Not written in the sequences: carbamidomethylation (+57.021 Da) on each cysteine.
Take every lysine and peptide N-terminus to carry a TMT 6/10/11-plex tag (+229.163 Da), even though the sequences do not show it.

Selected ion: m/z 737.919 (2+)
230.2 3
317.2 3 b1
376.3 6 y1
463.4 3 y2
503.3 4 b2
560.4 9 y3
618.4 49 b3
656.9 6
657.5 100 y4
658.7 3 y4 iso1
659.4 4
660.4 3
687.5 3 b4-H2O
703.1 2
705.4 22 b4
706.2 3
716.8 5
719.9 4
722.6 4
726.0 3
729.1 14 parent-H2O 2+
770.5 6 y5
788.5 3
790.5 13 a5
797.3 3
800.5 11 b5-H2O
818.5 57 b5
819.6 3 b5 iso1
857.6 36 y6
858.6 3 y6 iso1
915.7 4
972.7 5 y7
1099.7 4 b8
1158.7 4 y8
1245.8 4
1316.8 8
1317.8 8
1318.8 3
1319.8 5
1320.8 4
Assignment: SWDSLPPSK
How sure: 99%
Other possibilities: none in contention
PTMs: only the fixed ones | Elemental formula: C62[13C]8H109N13[15N]2O19 | Theoretical neutral mass: 1473.8233 Da | Bond coverage: 8 of 8 | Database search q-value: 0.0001 | Protein: Breast cancer metastasis-suppressor 1 (BRMS1, Q9HCU9) | Protein positions: 193-201 | Neutral mass: 1473.823 Da | Order not shown by the fragments: none

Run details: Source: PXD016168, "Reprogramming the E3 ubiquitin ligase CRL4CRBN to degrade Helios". Sample organism: Homo sapiens. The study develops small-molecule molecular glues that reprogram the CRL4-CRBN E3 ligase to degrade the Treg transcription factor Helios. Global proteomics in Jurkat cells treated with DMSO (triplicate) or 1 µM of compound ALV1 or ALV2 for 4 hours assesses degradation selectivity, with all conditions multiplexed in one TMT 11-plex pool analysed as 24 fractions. Conditions of this sample: run type: fraction series; strain: Jurkat; material: cells; health: T-cell acute lymphoblastic leukemia cell line; time: 4 hours; tmt channels: vehicle (DMSO) x3, ALV1 1 µM, ALV2 1 µM; fraction: 17. Peptides were produced with trypsin as the protease. Peptides were fragmented with CID and the spectra were recorded on Orbitrap Fusion Lumos. Low-resolution MS/MS; allow 0.5 m/z on fragment masses.